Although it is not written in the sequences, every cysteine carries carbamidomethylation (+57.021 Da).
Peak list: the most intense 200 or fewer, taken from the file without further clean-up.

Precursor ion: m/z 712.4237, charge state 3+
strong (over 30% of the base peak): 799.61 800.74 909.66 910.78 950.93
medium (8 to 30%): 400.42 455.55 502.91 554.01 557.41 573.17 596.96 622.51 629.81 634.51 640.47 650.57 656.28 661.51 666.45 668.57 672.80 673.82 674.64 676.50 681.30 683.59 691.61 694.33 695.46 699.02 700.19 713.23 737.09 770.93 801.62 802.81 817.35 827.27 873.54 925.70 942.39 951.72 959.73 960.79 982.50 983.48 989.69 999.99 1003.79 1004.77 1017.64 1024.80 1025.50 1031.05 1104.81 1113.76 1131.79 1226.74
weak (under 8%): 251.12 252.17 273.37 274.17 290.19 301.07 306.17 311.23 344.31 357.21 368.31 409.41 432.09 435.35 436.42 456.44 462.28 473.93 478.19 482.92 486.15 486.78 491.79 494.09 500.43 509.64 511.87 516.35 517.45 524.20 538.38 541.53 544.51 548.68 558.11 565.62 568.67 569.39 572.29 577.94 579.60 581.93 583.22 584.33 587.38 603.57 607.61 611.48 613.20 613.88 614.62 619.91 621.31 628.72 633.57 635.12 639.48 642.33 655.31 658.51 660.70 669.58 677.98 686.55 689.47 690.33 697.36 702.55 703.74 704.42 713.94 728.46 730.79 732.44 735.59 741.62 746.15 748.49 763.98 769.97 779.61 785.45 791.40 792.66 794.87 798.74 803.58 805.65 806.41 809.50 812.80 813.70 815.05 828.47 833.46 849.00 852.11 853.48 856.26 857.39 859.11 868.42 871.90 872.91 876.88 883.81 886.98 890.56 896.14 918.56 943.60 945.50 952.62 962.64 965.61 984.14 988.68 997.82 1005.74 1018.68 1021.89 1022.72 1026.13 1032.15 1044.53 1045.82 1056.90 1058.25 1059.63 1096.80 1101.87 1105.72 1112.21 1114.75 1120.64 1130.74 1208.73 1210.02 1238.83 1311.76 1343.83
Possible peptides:
1) VASVALVSAALMLPAPPLSLSK (90%)
Theoretical neutral mass: 2134.2435 Da | Organism: Trypanosoma brucei | Observed mass: 2134.249 Da | Order not fixed by the main ion series: V1-A2, S3-V4, A5-V7, S8-L11, P14-K22
Fragment ions:
357.21	b4
455.55	y9++
557.41	b12++
622.51	b7-H2O
640.47	b7
909.66	y9
910.78	y9 isotope
982.50	b11
983.48	y20++
1022.72	y10
1113.76	b12
1114.75	b12 isotope
1226.74	b13

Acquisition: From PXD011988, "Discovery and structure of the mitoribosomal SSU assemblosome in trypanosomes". The sample comes from Trypanosoma brucei brucei TREU927. Sample details: strain: TREU927; material: affinity-purified mitoribosomal small subunit assembly intermediate. Protease for the digest: trypsin. Data were collected on LTQ Orbitrap Elite. Fragment tolerance: 0.5 m/z.